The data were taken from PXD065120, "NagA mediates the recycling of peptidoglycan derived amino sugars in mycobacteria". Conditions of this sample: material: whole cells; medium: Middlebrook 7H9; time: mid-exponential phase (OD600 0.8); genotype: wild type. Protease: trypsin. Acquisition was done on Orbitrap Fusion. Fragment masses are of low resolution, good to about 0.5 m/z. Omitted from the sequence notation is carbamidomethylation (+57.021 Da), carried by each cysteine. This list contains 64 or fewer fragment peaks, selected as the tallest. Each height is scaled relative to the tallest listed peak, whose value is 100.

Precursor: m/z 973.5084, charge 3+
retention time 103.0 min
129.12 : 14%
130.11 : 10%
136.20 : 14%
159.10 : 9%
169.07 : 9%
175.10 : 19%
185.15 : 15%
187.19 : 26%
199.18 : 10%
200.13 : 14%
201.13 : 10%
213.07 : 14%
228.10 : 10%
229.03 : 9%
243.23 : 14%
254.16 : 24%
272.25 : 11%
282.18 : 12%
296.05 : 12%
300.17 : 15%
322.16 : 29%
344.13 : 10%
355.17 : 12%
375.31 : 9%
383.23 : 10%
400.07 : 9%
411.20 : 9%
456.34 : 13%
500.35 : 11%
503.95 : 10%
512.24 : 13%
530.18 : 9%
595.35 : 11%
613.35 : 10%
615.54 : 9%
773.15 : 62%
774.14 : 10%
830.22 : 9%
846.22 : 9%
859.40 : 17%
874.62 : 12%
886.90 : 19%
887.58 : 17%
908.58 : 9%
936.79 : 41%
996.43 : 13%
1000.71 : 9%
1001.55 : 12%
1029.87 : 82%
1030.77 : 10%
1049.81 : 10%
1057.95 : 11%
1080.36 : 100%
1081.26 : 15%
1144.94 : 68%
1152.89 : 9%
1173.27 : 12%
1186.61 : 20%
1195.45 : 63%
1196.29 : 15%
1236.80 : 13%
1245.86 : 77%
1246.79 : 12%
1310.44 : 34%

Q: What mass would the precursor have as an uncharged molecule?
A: Result 2917.503 Da; calc: (m/z − 1.00728) × 3.

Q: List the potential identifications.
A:
  EGIETTETGEVLDTITVQALINRYPR 99%

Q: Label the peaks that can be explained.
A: 175.10 y1, 272.25 y2, 615.54 y10 2+, 773.15 y13 2+, 886.90 y15 2+, 936.79 y16 2+, 1001.55 y17 2+, 1029.87 y18 2+, 1080.36 y19 2+, 1144.94 y20 2+, 1195.45 y21 2+, 1245.86 y22 2+, 1310.44 y23 2+, 187.19 b2, 300.17 b3, 530.18 b5, 254.16 y2-H2O, 169.07 b2-H2O, 282.18 b3-H2O, 411.20 b4-H2O, 512.24 b5-H2O, 613.35 b6-H2O, 159.10 a2, 136.20 Y immonium

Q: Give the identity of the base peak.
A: That peak, m/z 1080.36, is y19 2+: the last 19 residues (TGEVLDTITVQALINRYPR), charge 2+.

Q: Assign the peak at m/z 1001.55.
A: The ion observed at m/z 1001.55 is y17 2+. It represents the last 17 residues (EVLDTITVQALINRYPR), charge 2+.

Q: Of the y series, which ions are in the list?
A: y1, y2, y10, y13, y15, y16, y17, y18, y19, y20, y21, y22 and y23.